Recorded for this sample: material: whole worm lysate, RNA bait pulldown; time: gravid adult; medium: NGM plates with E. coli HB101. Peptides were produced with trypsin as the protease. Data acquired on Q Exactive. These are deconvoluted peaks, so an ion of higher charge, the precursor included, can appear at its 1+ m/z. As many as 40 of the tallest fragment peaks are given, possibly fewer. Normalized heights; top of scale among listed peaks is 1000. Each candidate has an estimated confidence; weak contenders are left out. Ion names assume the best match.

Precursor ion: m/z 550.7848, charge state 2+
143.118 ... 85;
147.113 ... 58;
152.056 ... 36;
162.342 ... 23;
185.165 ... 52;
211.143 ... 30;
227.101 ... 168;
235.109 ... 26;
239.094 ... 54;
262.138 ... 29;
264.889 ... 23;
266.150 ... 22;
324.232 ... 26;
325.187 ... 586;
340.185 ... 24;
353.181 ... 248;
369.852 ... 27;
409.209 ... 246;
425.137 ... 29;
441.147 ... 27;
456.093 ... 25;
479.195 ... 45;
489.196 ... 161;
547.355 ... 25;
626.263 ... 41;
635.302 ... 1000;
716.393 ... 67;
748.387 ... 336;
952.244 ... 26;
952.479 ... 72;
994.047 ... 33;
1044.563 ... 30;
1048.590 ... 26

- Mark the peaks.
    147.113 y1
  211.143 IP internal
  227.101 PE internal
  262.138 y2
  325.187 a4
  340.185 IPE internal
  353.181 b4
  409.209 y3
  489.196 PEFD internal
  635.302 y5
  748.387 y6

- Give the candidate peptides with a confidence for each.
  (pyro)-QAAVIPEFDK
How sure: firm

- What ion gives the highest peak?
  Ion y5 is the peak at m/z 635.302: the last 5 residues (PEFDK), charge 1+.